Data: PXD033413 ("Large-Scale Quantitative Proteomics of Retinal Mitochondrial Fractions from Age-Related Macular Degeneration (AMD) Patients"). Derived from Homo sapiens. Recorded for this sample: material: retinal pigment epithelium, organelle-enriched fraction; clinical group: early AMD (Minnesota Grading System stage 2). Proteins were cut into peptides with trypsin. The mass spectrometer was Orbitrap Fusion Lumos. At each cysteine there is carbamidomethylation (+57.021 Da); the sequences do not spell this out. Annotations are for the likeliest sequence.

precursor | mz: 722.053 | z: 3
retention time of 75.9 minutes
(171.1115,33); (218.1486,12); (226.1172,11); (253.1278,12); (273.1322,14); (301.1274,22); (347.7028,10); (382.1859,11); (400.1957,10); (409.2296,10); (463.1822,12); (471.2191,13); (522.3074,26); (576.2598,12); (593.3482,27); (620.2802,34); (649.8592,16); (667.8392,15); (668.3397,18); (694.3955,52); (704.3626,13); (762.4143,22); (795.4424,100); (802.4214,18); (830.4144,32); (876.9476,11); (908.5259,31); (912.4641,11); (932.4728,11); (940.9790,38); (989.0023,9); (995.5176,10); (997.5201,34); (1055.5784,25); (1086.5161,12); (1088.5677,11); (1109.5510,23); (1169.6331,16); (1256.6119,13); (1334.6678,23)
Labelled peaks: b2 (171.11), y2 (253.13), y6++ (347.70), y3 (409.23), y4 (522.31), y5 (593.35), y6 (694.40), y13++ (762.41), y7 (795.44), y15++ (876.95), y8 (908.53), y16++ (912.46), y17-NH3++ (932.47), y17++ (940.98), y18-NH3++ (989.00), b10 (995.52), y18++ (997.52), b11 (1109.55), y10 (1169.63), b12 (1256.61)
Shortlist:
1. AVLGANDPEKNFLTTAIRPH	0.99
Chemical formula: C96H154N28O29 | Calculated mass: 2163.1437 Da | Share of listed intensity explained: 60% | Bonds covered: 14 of 19 | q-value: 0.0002 | Source protein: Sterol-4-alpha-carboxylate 3-dehydrogenase, decarboxylating (NSDHL, Q15738) | Species: Homo sapiens | Neutral mass: 2163.137 Da | Residues the ladder does not order: A1-V2, N6-D7, P8-K10, P19-H20